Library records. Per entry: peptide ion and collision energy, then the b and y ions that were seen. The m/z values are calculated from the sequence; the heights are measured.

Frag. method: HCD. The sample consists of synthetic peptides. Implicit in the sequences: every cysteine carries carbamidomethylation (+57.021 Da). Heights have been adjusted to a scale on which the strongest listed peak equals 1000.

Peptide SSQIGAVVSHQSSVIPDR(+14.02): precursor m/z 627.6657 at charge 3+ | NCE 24
175.071 <30> [b2]
189.135 <20> [y1]
303.130 <150> [b3]
401.214 <90> [y3]
416.214 <90> [b4]
473.235 <20> [b5]
514.298 <40> [y4]
526.778 <30> [y9^2]
544.273 <20> [b6]
570.294 <70> [y10^2]
591.299 <20> [b12^2]
613.367 <30> [y5]
619.828 <140> [y11^2]
643.341 <20> [b7]
669.362 <140> [y12^2]
700.399 <40> [y6]
704.881 <120> [y13^2]
733.392 <1000> [y14^2]
787.431 <30> [y7]
789.934 <430> [y15^2]
853.963 <60> [y16^2]
915.489 <10> [y8]
1139.580 <10> [y10]

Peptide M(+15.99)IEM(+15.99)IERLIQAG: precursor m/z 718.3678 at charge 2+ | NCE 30
147.076 <160> [y2]
261.127 <580> [b2]
275.135 <400> [y3]
388.219 <70> [y4]
390.169 <430> [b3]
468.220 <1000> [b7^2]
524.762 <790> [b8^2]
537.205 <170> [b4]
581.304 <150> [b9^2]
645.333 <190> [b10^2]
650.289 <60> [b5]
657.404 <180> [y6]
680.852 <60> [b11^2]
786.447 <360> [y7]
899.531 <240> [y8]
935.432 <150> [b7]
1046.566 <250> [y9]
1048.517 <470> [b8]
1161.601 <720> [b9]
1175.609 <520> [y10]
1289.659 <90> [b10]

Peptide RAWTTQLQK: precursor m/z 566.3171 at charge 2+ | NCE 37
147.113 <300> [y1]
228.146 <30> [b2]
258.140 <400> [b4^2]
275.171 <110> [y2]
308.664 <20> [b5^2]
372.693 <20> [b6^2]
388.255 <80> [y3]
414.225 <80> [b3]
429.235 <20> [b7^2]
515.273 <170> [b4]
616.320 <310> [b5]
718.409 <20> [y6]
744.379 <1000> [b6]
857.463 <500> [b7]
904.489 <10> [y7]
975.526 <10> [y8]
985.521 <210> [b8]

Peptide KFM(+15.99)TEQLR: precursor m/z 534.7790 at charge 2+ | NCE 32
175.119 <458> [y1]
276.171 <229> [b2]
288.203 <83> [y2]
397.197 <42> [y6^2]
416.262 <208> [y3]
423.206 <83> [b3]
470.731 <125> [y7^2]
545.304 <250> [y4]
646.352 <812> [y5]
653.296 <42> [b5]
781.355 <83> [b6]
793.387 <854> [y6]
894.439 <83> [b7]
940.456 <1000> [y7]

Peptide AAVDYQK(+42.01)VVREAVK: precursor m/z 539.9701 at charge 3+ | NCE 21
143.081 <140> [b2]
242.150 <50> [b3]
357.177 <20> [b4]
485.806 <20> [y8^2]
549.835 <50> [y9^2]
631.367 <200> [y10^2]
688.880 <820> [y11^2]
738.414 <1000> [y12^2]
773.933 <120> [y13^2]

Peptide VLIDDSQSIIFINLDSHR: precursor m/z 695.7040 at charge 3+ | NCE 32
175.119 <160> [y1]
213.160 <890> [b2]
312.178 <40> [y2]
314.164 <20> [y5^2]
326.244 <30> [b3]
371.186 <10> [y6^2]
399.210 <280> [y3]
427.728 <20> [y7^2]
441.271 <20> [b4]
501.262 <30> [y8^2]
514.237 <220> [y4]
557.804 <50> [y9^2]
614.346 <20> [y10^2]
627.321 <160> [y5]
643.330 <20> [b6]
657.862 <60> [y11^2]
721.891 <50> [y12^2]
741.364 <780> [y6]
765.407 <80> [y13^2]
771.388 <10> [b7]
822.921 <70> [y14^2]
854.448 <490> [y7]
858.420 <40> [b8]
880.434 <290> [y15^2]
936.976 <220> [y16^2]
971.504 <20> [b9]
993.518 <20> [y17^2]
1001.516 <1000> [y8]
1084.589 <20> [b10]
1114.600 <810> [y9]
1227.684 <170> [y10]
1314.716 <240> [y11]
1442.775 <30> [y12]
1529.807 <10> [y13]

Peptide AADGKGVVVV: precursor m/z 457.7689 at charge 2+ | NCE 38
118.086 <720> [y1]
143.081 <300> [b2]
217.155 <390> [y2]
258.108 <100> [b3]
315.130 <100> [b4]
443.225 <270> [b5]
500.246 <360> [b6]
599.315 <1000> [b7]
657.429 <10> [y7]
698.383 <550> [b8]
772.456 <20> [y8]
797.452 <30> [b9]

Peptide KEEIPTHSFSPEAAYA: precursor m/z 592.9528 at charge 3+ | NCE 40
253.118 <1000> [y2]
258.145 <210> [b2]
324.155 <60> [y3]
387.187 <180> [b3]
418.219 <100> [b7^2]
461.735 <290> [b8^2]
500.271 <340> [b4]
535.269 <120> [b9^2]
578.785 <630> [b10^2]
621.288 <90> [y6]
627.312 <100> [b11^2]
639.293 <280> [y12^2]
691.833 <370> [b12^2]
698.372 <110> [b6]
727.352 <80> [b13^2]
835.431 <140> [b7]
922.463 <70> [b8]
1069.531 <100> [b9]
1156.563 <270> [b10]

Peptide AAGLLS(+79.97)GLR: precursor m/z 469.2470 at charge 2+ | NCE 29
143.081 <790> [b2]
175.119 <230> [y1]
200.103 <750> [b3]
288.203 <30> [y2]
313.157 <200> [y5^2]
313.187 <170> [b4]
345.224 <340> [y3]
369.699 <180> [y6^2]
398.210 <100> [y7^2]
426.271 <30> [b5]
433.728 <100> [y8^2]
512.223 <550> [y4]
625.307 <360> [y5]
738.391 <100> [y6]
795.412 <1000> [y7]
866.450 <100> [y8]

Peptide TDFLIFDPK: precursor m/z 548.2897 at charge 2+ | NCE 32
147.113 <40> [y1]
217.082 <350> [b2]
244.166 <1000> [y2]
359.193 <70> [y3]
364.150 <310> [b3]
477.234 <80> [b4]
506.261 <160> [y4]
590.318 <10> [b5]
619.345 <310> [y5]
732.429 <200> [y6]
879.497 <180> [y7]
994.524 <30> [y8]

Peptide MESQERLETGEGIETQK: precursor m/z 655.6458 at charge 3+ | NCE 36
147.113 <310> [y1]
261.090 <630> [b2]
275.171 <210> [y2]
348.122 <40> [b3]
376.219 <540> [y3]
505.262 <380> [y4]
618.346 <80> [y5]
675.367 <460> [y6]
680.857 <100> [y12^2]
745.378 <100> [y13^2]
761.325 <100> [b6]
804.410 <40> [y7]
809.408 <130> [y14^2]
852.924 <1000> [y15^2]
861.431 <250> [y8]
917.445 <460> [y16^2]
962.479 <190> [y9]
1003.451 <140> [b8]
1091.521 <40> [y10]
1161.521 <40> [b10]
1204.606 <30> [y11]
1347.584 <30> [b12]